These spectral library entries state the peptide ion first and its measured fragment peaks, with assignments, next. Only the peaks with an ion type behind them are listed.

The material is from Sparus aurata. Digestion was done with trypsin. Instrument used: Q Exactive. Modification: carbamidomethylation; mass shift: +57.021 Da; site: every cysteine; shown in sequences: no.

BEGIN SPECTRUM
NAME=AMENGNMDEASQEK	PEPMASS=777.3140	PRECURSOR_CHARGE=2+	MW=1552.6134
m/z,RA,ion
129.102,31,y1-H2O
147.113,17,y1
175.090,100,a2
203.084,46,b2
258.145,20,y2-H2O
261.090,18,int ME
316.113,14,int DEA
386.204,16,y3-H2O
387.187,20,y3-NH3
491.245,49,y4
562.282,32,y5
691.326,34,y6
806.351,66,y7
937.392,38,y8
1051.432,20,y9
1108.459,35,y10
1222.503,41,y11
1334.513,17,y12-NH3
END SPECTRUM
Posterior probability: 99%